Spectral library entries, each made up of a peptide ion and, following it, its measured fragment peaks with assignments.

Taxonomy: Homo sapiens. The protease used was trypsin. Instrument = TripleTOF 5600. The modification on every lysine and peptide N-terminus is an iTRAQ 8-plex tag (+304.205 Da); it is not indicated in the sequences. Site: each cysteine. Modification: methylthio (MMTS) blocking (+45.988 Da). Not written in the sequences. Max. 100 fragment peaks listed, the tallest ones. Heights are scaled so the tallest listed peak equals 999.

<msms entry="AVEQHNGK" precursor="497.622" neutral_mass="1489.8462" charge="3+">
<mzs>110.072 143.107 145.108 147.107 201.184 219.194 221.102 221.190 304.221 305.215 341.161 366.279 376.250 447.319 475.327 492.277 505.238 508.334 604.354 605.341 622.377 665.364 732.420 759.422 993.559 1028.554 1046.538 1086.563 1121.589 1167.583 1198.671 1228.196</mzs>
<intensities>831 195 342 195 586 440 147 147 147 195 147 147 999 147 394 150 98 538 440 98 244 147 440 98 336 49 49 49 49 49 49 52</intensities>
<annotation>"imm(H)" "" "" "" "" "" "" "" "" "" "" "" "b1" "a2" "b2" "" "" "y2" "b3" "" "y3" "" "b4" "" "" "" "" "" "" "" "" ""</annotation>
</msms>
Confidence in the match: firm

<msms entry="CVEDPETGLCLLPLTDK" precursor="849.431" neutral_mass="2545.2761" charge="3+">
<mzs>143.105 145.106 175.124 183.153 201.183 211.144 219.190 223.202 235.100 292.110 305.204 310.151 374.229 376.243 405.279 418.319 433.185 439.259 450.315 451.311 454.217 463.305 566.356 582.252 582.744 591.266 641.332 648.318 663.380 667.386 668.374 682.339 753.411 780.485 797.344 831.439 877.531 878.475 922.433 959.613 989.593 990.532 990.625 1023.448 1071.608 1106.417 1106.473 1137.480 1163.476 1181.512 1208.646 1235.619 1235.674 1252.660 1363.635 1363.692 1393.693 1394.726 1443.505 1443.599 1524.888 1556.692 1558.634</mzs>
<intensities>118 142 94 165 261 142 94 94 94 71 71 142 94 214 71 94 94 71 71 586 118 72 94 378 142 71 118 71 98 212 71 94 94 118 392 75 999 47 71 47 47 47 94 84 47 47 71 47 119 467 47 24 24 71 24 24 71 94 24 75 47 38 25</intensities>
<annotation>"" "" "" "" "" "int(LP)" "" "" "" "" "" "" "" "" "" "" "" "" "" "y1" "b1" "" "y2" "" "" "" "" "" "" "y3" "" "" "y11-H2O^2" "y4" "b4" "" "y5" "" "" "" "" "" "y6" "b6" "" "" "b7-H2O" "" "" "b8" "" "" "y8-NH3" "" "" "" "" "" "" "b10" "" "b11" ""</annotation>
</msms>
Confidence in the match: firm

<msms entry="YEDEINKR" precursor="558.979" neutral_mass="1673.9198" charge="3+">
<mzs>101.087 102.056 102.087 103.089 112.087 128.061 129.108 130.068 132.070 136.075 139.086 141.096 143.101 145.104 147.044 147.110 149.116 157.098 158.092 159.104 161.112 162.094 163.110 165.118 170.097 175.120 187.124 188.111 197.132 201.182 203.185 205.191 215.143 217.085 219.195 221.195 222.094 223.202 226.121 227.067 240.104 243.143 245.077 265.120 293.121 304.224 305.211 312.156 340.165 352.732 374.119 383.209 408.141 423.193 440.281 451.319 468.274 473.286 530.335 547.358 553.302 569.315 597.309 597.354 604.336 641.371 659.386 677.365 704.435 711.344 712.342 721.449 764.915 765.434 767.429 813.394 817.519 819.485 834.554 841.392 954.481 963.587 963.595 1066.518 1067.489 1078.600 1078.617 1152.554 1207.678 1208.642 1217.629 1370.711 1370.728 1370.780 1456.755 1508.796 1511.788 1513.828 1527.824 1674.932</mzs>
<intensities>43 78 25 29 61 33 29 58 53 201 80 166 288 254 49 162 31 103 76 107 157 22 146 60 22 309 38 22 22 633 205 191 27 31 228 90 25 42 33 38 34 27 71 66 25 60 89 25 24 27 22 29 22 32 87 42 200 24 67 44 22 27 61 29 53 28 87 28 45 33 282 31 43 27 23 34 22 22 118 145 33 42 190 78 32 45 39 38 34 23 25 86 197 59 65 69 49 60 31 999</intensities>
<annotation>"" "imm(E)" "" "" "imm(R-NH3)" "" "" "" "" "imm(Y)" "" "" "" "" "" "" "" "" "y1-NH3" "" "" "" "" "" "" "y1" "" "" "" "" "" "" "" "" "" "" "" "" "" "" "" "" "" "" "" "" "cleaved tag" "" "" "" "int(EDE)" "" "" "" "a1" "" "b1" "y5-H2O^2" "" "" "precursor-NH3^3" "a2" "b2" "" "y7^2" "" "" "" "y3-NH3" "" "b3" "y3" "" "" "" "a4" "y4-NH3" "" "y4" "b4" "b5" "y5" "" "" "" "" "y6" "" "y7" "" "" "" "" "" "" "" "" "" "" "precursor"</annotation>
</msms>
Confidence in the match: firm